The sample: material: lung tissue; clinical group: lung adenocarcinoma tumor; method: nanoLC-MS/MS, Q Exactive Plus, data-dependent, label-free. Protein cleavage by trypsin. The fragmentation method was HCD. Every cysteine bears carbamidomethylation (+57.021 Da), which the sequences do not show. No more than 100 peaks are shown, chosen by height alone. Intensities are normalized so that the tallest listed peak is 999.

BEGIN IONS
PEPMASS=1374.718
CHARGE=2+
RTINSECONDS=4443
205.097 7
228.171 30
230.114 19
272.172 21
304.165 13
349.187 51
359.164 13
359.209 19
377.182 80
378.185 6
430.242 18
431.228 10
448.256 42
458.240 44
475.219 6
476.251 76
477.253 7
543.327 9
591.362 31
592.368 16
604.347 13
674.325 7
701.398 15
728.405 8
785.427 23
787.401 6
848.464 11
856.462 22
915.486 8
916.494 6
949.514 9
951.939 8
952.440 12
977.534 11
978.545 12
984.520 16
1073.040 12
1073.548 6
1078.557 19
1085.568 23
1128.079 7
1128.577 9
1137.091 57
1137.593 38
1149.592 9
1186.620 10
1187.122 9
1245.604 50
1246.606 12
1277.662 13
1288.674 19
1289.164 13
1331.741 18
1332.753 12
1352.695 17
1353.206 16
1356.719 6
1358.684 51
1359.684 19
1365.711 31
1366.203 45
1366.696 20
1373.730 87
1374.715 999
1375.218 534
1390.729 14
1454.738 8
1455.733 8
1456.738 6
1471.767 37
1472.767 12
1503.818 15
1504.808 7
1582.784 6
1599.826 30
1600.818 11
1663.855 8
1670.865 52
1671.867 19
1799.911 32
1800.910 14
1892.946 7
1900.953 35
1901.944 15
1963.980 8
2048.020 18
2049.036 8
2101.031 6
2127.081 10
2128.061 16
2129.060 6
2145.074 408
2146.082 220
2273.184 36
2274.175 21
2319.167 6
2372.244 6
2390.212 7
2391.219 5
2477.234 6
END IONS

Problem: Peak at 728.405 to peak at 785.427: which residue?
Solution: The two peaks differ by 57.022; this matches glycine (G), residue mass 57.021.

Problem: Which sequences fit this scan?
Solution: TAGFVKPFTEAQLLCTQAGGQLASPR, probability 99%

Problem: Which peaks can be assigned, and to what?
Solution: 205.10 -> internal GF, 228.17 -> internal VK, 230.11 -> b3, 272.17 -> y2, 304.17 -> internal GFV, 349.19 -> a4, 359.21 -> y3, 377.18 -> b4, 378.19 -> b4 isotope, 430.24 -> y4, 448.26 -> a5, 458.24 -> b5-H2O, 475.22 -> internal PFTE, 476.25 -> b5, 477.25 -> b5 isotope, 543.33 -> y5, 604.35 -> b6, 701.40 -> b7, 728.41 -> y7, 785.43 -> y8, 848.46 -> b8, 856.46 -> y9, 949.51 -> b9, 984.52 -> y10, 1073.04 -> y20++, 1073.55 -> y20++ isotope, 1078.56 -> b10, 1085.57 -> y11, 1128.08 -> y21-H2O++, 1128.58 -> y21-H2O++ isotope, 1137.09 -> y21++, 1137.59 -> y21++ isotope, 1149.59 -> b11, 1186.62 -> y22++, 1187.12 -> y22++ isotope, 1245.60 -> y12, 1246.61 -> y12 isotope, 1277.66 -> b12, 1288.67 -> y24++, 1358.68 -> y13, 1359.68 -> y13 isotope, 1365.71 -> precursor-H2O++, 1366.20 -> precursor-H2O++ isotope, 1366.70 -> precursor-H2O++ 2nd isotope, 1374.72 -> precursor++, 1375.22 -> precursor++ isotope, 1390.73 -> b13, 1454.74 -> y14-NH3, 1455.73 -> y14-NH3 isotope, 1456.74 -> y14-NH3 2nd isotope, 1471.77 -> y14, 1472.77 -> y14 isotope, 1503.82 -> b14, 1582.78 -> y15-NH3, 1599.83 -> y15, 1600.82 -> y15 isotope, 1663.86 -> b15, 1670.87 -> y16, 1671.87 -> y16 isotope, 1799.91 -> y17, 1800.91 -> y17 isotope, 1892.95 -> b17, 1900.95 -> y18, 1901.94 -> y18 isotope, 1963.98 -> b18, 2048.02 -> y19, 2049.04 -> y19 isotope, 2127.08 -> y20-H2O, 2128.06 -> y20-NH3, 2129.06 -> y20-NH3 isotope, 2145.07 -> y20, 2146.08 -> y20 isotope, 2273.18 -> y21, 2274.18 -> y21 isotope, 2319.17 -> b22, 2372.24 -> y22, 2390.21 -> b23, 2391.22 -> b23 isotope, 2477.23 -> b24

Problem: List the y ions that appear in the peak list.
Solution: y2, y3, y4, y5, y7, y8, y9, y10, y11, y12, y13, y14, y15, y16, y17, y18, y19, y20, y21, y22 and y24.